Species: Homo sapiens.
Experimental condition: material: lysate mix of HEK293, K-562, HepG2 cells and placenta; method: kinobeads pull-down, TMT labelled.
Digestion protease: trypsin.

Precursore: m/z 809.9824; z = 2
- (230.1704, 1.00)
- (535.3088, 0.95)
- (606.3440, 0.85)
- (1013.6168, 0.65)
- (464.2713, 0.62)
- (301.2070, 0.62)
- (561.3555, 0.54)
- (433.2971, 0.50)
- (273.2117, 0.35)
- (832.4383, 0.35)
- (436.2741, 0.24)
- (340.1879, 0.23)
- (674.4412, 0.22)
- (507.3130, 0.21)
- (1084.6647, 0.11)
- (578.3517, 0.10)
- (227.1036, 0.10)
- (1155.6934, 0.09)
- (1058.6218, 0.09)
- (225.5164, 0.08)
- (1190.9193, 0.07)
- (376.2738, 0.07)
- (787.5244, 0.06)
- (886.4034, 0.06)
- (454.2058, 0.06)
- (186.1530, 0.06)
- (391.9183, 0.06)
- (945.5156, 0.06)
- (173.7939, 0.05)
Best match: [TMT6plex]-AYAAPELIQGK[TMT6plex] (confidence 99%)
Modified residues: a TMT 6/10/11-plex tag on the N-terminus and a TMT 6/10/11-plex tag on K11
Chemical formula: C69[13C]8H125N15[15N]2O20
Calculated mass: 1617.9496 Da
Backbone bonds with an ion: 9 of 10
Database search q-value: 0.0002
Source protein: Maternal embryonic leucine zipper kinase (MELK, Q14680)
Organism: Homo sapiens
Measured neutral mass: 1617.950 Da
Specificity: one end was not made by the enzyme
Identified fragments: 227.1036 (int PE); 230.1704 (cleaved tag); 273.2117 (a1); 301.2070 (b1); 340.1879 (int PEL); 376.2738 (y1); 433.2971 (y2); 436.2741 (a2); 464.2713 (b2); 507.3130 (y7 2+); 535.3088 (b3); 561.3555 (y3); 578.3517 (y9 2+); 606.3440 (b4); 674.4412 (y4); 787.5244 (y5); 832.4383 (b6); 945.5156 (b7); 1013.6168 (y7); 1058.6218 (b8); 1084.6647 (y8); 1155.6934 (y9)